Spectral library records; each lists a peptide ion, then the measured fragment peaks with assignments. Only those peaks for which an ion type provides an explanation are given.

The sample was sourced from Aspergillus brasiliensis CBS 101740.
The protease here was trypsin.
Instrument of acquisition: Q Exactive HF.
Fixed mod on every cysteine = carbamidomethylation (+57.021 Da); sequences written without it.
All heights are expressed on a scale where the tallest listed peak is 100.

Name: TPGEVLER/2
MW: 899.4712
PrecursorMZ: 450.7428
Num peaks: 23
70.066 77 imm P
72.082 5 imm V
74.061 14 a1
84.045 9 imm E-18
86.097 13 imm L/I
127.087 6 PG-28 internal
155.081 19 PG internal
171.113 41 a2
175.119 26 y1
181.097 6 b2-18
199.108 13 b2
238.118 5 b3-18
256.127 8 b3
284.124 17 PGE internal
304.160 4 y2
391.214 4 y7-18(2+)
400.218 100 y7(2+)
417.244 17 y3
441.738 7 precursor-18(2+)
516.312 30 y4
645.351 17 y5
702.377 83 y6
799.430 5 y7
Confidence: 99%

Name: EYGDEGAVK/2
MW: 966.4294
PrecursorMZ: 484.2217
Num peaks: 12
84.081 50 imm K-17
102.055 33 a1
129.102 100 y1-18
130.086 34 y1-17
136.076 78 imm Y
147.112 53 y1
246.180 23 y2
265.118 28 a2
275.101 22 b2-18
374.237 24 y4
503.280 42 y5
675.327 67 y7
Confidence: 99%